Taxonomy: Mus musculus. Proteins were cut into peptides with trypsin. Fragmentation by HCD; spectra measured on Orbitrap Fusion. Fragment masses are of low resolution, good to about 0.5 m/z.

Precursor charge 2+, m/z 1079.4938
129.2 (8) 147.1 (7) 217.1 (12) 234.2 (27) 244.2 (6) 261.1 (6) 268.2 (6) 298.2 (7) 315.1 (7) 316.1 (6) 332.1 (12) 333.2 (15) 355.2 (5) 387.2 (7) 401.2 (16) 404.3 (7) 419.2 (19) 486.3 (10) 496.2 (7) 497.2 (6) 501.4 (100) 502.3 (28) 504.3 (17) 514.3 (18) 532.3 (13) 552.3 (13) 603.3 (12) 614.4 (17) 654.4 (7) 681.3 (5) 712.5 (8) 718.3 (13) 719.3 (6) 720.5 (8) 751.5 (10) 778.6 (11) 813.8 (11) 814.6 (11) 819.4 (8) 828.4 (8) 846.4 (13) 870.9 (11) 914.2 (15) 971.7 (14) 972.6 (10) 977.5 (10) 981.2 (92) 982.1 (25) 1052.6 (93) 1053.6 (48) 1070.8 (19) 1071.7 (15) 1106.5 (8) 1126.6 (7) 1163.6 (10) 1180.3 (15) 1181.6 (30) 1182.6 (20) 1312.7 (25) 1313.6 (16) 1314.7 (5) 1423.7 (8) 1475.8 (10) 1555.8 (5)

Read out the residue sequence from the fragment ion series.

Precursor record: m/z 1079.4938 | charge 2+ | neutral mass 2156.973 Da.

y ladder, starting at 19.018 for water plus a proton, read from the C-terminus:
y1 147.1: +128.1 = K/Q
y2 234.2: +87.1 = S
y3 333.2: +99.0 = V
y4 404.3: +71.1 = A
y5 501.4: +97.1 = P
y6 614.4: +113.0 = L/I
y7 751.5: +137.1 = H
y ion 1052.6: +301.1 = a mass that would fit D + W
y ion 1181.6: +129.0 = E
y ion 1312.7: +131.1 = M
y ion 1555.8: +243.1 = a mass that would fit D + K/Q, or E + N, or G + W, or R + S
From the final y ion to the full peptide (MH+): 602.2 = an open gap

b ions: N-terminus first, starting mass one proton (1.007):
b2 217.1: +216.1 = a mass that would fit C + L/I, or D + T, or E + S
b3 332.1: +115.0 = D
b4 419.2: +87.1 = S
b5 532.3: +113.1 = L/I
b6 603.3: +71.0 = A
b7 718.3: +115.0 = D
b8 846.4: +128.1 = K/Q
b9 977.5: +131.1 = M
b10 1106.5: +129.0 = E

Combined: {216.1}DSLAD(K/Q)ME{301.1}HLPAVS(K/Q). These steps give only the mass of each gap. I and L are not distinguished.

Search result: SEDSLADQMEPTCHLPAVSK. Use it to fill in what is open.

216.1 = SE (calculated 216.075)
301.1 = PTC (calculated 301.110)
Total: 2156.972 Da calculated, 2156.973 Da from the precursor.

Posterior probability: 0.99
Peaks accounted for: 501.4 y5, 1052.6 y10, 1053.6 y10 M+1, 1181.6 y11, 502.3 y5 M+1, 234.2 y2, 1312.7 y12, 1182.6 y11 M+1, 419.2 b4, 1070.8 p-18^2+, 514.3 b5-18, 614.4 y6, 504.3 a5, 401.2 b4-18, 1313.6 y12 M+1, 914.2 y17^2+, 333.2 y3, 971.7 y18^2+, 846.4 b8, 532.3 b5, 718.3 b7, 332.1 b3, 603.3 b6, 217.1 b2, 778.6 y14^2+, 813.8 y15^2+, 1163.6 y11-18, 977.5 b9, 751.5 y7, 1106.5 b10, 129.2 y1-18, 828.4 b8-18, 1423.7 y13-17, 404.3 y4, 387.2 y4-17, 147.1 y1, 719.3 b7 M+1, 1555.8 y14